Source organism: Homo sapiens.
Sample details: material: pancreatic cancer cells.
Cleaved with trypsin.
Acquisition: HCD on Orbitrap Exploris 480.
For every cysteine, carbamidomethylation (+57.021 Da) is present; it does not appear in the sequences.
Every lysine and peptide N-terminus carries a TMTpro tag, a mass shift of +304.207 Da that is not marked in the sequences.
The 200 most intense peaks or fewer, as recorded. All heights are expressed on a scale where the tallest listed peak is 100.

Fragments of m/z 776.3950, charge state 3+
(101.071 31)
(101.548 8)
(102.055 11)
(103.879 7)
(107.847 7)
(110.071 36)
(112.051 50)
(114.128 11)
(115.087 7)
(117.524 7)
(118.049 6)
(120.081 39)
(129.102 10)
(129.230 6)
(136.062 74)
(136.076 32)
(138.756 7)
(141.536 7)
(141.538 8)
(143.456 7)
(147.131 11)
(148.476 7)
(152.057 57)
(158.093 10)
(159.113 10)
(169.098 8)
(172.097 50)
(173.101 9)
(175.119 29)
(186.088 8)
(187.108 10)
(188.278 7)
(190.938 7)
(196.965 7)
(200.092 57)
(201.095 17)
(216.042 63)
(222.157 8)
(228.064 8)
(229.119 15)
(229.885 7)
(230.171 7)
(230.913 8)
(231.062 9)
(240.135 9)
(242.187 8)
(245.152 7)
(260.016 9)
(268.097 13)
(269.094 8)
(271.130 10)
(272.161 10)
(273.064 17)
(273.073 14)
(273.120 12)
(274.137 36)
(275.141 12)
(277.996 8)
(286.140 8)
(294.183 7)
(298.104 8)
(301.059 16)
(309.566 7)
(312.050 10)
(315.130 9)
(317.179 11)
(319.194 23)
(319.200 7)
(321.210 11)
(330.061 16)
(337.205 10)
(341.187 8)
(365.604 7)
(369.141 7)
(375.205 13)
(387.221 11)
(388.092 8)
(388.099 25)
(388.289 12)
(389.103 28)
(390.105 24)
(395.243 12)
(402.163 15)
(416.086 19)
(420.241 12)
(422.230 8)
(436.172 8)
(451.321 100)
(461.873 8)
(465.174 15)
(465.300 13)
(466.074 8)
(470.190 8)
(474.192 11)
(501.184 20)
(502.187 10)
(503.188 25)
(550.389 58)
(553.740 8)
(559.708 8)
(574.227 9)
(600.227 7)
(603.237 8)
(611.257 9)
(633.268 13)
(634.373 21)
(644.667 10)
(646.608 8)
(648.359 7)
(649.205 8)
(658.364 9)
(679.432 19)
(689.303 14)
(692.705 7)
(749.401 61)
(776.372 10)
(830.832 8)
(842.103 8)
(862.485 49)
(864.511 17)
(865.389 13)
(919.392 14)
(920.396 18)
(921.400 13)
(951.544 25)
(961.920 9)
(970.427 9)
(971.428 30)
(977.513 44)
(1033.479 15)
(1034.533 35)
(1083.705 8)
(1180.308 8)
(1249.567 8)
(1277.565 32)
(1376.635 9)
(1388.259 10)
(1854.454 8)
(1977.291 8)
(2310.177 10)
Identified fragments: 451.321: y1 +K, 550.389: y2 +V, 679.432: y3 +E, 864.511: y5 +GQ, 951.544: y6 +S, 634.373: b3 +TDL, 749.401: b4 +D, 862.485: b5 +L, 977.513: b6 +D, 1034.533: b7 +G, 1277.565: b8 +Y[Phospho], 1376.635: b9 +V, 395.243: y4-H2O^2+, 1249.567: a8, 273.120: internal SGQ, 286.140: internal LDG, 315.130: internal GQE, 402.163: internal SGQE, 416.086: internal DGY[Phospho], 101.071: imm Q, 102.055: imm E, 136.076: imm Y, 216.042: imm Y(ph)
Candidate sequences: {"TDLDLDGY[Phospho]VSGQEVK": "very high, 99%"}
Mass error: +1.8 ppm | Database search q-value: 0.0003 | Source protein: Epidermal growth factor receptor substrate 15-like 1 (EPS15L1, Q9UBC2) | Protein positions: 286-300 | Species: Homo sapiens | Measured neutral mass: 2326.163 Da